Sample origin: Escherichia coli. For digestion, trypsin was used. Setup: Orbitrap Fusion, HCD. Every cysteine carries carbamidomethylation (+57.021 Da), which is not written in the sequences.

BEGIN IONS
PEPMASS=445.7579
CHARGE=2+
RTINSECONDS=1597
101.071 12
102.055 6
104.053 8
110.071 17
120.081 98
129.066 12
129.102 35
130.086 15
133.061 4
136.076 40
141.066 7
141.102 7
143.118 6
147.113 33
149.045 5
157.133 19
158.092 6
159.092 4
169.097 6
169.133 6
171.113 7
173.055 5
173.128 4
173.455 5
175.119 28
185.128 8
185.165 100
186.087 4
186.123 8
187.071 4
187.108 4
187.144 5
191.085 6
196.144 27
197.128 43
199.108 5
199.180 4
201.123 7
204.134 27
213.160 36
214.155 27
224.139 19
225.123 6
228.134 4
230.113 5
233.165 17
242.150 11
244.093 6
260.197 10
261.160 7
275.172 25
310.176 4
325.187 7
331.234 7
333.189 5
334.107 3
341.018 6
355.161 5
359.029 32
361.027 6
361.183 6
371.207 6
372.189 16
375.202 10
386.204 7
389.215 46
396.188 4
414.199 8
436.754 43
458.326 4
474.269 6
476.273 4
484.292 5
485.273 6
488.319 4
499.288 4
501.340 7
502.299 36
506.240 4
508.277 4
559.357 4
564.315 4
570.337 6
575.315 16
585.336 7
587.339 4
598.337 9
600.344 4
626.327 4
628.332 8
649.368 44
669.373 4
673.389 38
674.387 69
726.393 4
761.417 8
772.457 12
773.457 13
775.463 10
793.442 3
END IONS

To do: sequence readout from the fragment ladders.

The precursor at m/z 445.7579 with charge 2+ has a neutral mass of 889.501 Da.

y series read C-terminus first; origin at water plus a proton (19.018):
y1 147.113: +128.095 = K
y2 204.134: +57.021 = G
y3 275.172: +71.038 = A
y ion 649.368: +374.196 = an unassigned stretch
What remains between the final y ion and the whole peptide (MH+)? 241.14 = maybe L/I + Q; order not shown

Starting from a proton (1.007), the b series reads from the N-terminus:
b2 242.150: +241.143 = maybe L/I + Q; order not shown
b3 389.215: +147.065 = F
b4 502.299: +113.084 = L/I

The complement of y 275.172 lies 114.04 from b 502.299: N

Sequence with mass gaps: [241.143 Da]FLNAGK. Leu and Ile weigh the same, so both are written L.

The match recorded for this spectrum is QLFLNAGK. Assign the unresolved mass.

241.143: QL, 241.143 by calculation
Total: 889.502 Da calculated, 889.501 Da from the precursor.

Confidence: very high
Ions assigned: Imm-F = 120.081 | b3 = 389.215 | y6 = 649.368 | p-H2O²⁺ = 436.754 | b4 = 502.299 | y1-H2O = 129.102 | y1 = 147.113 | y2 = 204.134 | a2 = 214.155 | y3 = 275.172 | b2-H2O = 224.139 | b3-NH3 = 372.189 | y1-NH3 = 130.086 | a1 = 101.071 | b2 = 242.150 | FLN internal = 375.202 | b5-H2O = 598.337 | y2-H2O = 186.123 | y6²⁺ = 325.187 | b2-NH3 = 225.123 | b4-NH3 = 485.273 | b3-H2O = 371.207 | b4-H2O = 484.292 | y2-NH3 = 187.108 | b7-H2O = 726.393 | b6-H2O = 669.373